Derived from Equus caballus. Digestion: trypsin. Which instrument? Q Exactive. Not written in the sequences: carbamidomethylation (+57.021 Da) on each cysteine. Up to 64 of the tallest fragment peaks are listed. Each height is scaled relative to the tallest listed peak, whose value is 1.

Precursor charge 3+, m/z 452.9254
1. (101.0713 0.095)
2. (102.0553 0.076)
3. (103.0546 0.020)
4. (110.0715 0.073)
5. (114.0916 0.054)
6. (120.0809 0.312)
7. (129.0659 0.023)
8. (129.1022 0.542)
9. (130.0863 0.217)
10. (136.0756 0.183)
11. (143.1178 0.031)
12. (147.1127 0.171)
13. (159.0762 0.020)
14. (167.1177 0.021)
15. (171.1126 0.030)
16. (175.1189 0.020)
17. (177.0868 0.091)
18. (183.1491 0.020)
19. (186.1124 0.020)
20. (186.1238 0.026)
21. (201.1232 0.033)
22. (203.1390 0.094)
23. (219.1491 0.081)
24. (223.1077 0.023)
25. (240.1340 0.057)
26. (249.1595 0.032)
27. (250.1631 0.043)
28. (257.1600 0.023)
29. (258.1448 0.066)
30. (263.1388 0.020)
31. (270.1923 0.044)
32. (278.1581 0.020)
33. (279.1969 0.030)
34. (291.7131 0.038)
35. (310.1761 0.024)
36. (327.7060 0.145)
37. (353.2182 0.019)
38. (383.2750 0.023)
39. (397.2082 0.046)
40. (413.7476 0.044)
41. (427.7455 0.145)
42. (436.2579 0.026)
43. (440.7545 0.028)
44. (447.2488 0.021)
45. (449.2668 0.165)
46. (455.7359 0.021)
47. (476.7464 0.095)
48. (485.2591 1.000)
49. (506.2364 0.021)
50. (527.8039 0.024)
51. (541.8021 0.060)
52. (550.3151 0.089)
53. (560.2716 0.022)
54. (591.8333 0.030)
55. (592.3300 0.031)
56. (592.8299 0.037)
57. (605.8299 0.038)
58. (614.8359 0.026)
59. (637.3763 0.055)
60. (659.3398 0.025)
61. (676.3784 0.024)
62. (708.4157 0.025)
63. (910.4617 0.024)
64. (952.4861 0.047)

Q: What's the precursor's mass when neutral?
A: Neutral mass: 1355.754 Da; formula: (m/z − 1.00728) × 3.

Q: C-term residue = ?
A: That is lysine (K).

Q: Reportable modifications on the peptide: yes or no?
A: The answer is no.

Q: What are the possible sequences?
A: RLLRDAEDLQK (0.99)

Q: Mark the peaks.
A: 147.1127 [y1]; 270.1923 [b2]; 383.2750 [b3]; 327.7060 [b5 2+]; 427.7455 [b7 2+]; 485.2591 [b8 2+]; 541.8021 [b9 2+]; 605.8299 [b10 2+]; 129.1022 [y1-H2O]; 130.0863 [y1-NH3]; 257.1600 [y2-H2O]; 258.1448 [y2-NH3]; 591.8333 [y10-H2O 2+]; 637.3763 [b5-NH3]; 708.4157 [b6-NH3]; 952.4861 [b8-NH3]; 476.7464 [b8-NH3 2+]; 447.2488 [parent-NH3 3+]; 101.0713 [immonium Q]; 102.0553 [immonium E]; 592.3300 [y10-H2O 2+ 13C]; 592.8299 [y10-H2O 2+ 13C2]

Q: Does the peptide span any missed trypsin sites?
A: Missed cleavage count: 2; located after R1 and R4.

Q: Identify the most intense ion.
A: The peak at m/z 485.2591 is the ion b8 2+, which here means the first 8 residues (RLLRDAED), charge 2+.

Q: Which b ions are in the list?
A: b2, b3, b5, b7, b8, b9 and b10.

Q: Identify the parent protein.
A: Apolipoprotein E (APOE, F6VBP9), residues 162 to 172.